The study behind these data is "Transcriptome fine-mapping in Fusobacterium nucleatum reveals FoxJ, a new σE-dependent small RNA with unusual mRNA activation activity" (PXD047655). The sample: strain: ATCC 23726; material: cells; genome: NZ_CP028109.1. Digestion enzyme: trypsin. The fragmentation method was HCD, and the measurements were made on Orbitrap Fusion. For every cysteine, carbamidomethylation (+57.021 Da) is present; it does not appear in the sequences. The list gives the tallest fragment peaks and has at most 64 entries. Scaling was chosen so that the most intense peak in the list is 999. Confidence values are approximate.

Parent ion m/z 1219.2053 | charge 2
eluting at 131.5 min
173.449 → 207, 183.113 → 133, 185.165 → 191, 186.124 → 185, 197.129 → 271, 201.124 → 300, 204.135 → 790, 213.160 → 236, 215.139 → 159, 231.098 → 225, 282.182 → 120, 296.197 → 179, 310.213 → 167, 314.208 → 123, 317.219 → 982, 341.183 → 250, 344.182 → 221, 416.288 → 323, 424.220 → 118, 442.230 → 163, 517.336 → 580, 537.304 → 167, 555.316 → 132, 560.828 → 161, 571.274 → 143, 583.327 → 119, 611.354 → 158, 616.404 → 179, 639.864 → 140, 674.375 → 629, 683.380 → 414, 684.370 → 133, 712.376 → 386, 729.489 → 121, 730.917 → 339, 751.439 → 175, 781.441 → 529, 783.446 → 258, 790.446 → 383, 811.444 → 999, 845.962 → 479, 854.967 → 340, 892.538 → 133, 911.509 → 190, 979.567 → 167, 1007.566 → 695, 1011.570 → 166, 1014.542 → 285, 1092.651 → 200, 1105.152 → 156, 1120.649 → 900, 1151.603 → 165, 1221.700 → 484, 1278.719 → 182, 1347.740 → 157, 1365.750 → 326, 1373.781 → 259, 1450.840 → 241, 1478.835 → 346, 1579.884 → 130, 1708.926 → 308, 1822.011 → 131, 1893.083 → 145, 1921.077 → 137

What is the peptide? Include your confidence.
LDGAAQRVPVITGSITELVTVLGK (confidence 99%)

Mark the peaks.
y2 204.14, y3 317.22, y4 416.29, y5 517.34, y6 616.40, y7 729.49, y22²⁺ 1105.15, b7 712.38, b8 811.44, b10 1007.57, b11 1120.65, b12 1221.70, b12²⁺ 611.35, b13 1278.72, b13²⁺ 639.86, b14 1365.75, b14²⁺ 683.38, b15 1478.84, b16 1579.88, b16²⁺ 790.45, b17 1708.93, b17²⁺ 854.97, b18 1822.01, b18²⁺ 911.51, b19 1921.08, b20²⁺ 1011.57, y2-H2O 186.12, b14-H2O 1347.74, b14-H2O²⁺ 674.38, b15-H2O²⁺ 730.92, b16-H2O²⁺ 781.44, b17-H2O²⁺ 845.96, a2 201.12, a8 783.45, a10 979.57, a11 1092.65, a15 1450.84, a19 1893.08, int(VI-CO) 185.17, int(VP) 197.13, int(VI) 213.16, int(IT) 215.14, int(TE) 231.10, int(VPV) 296.20, int(PVI) 310.21, int(VIT) 314.21, int(ITE) 344.18, int(PVITGS) 555.32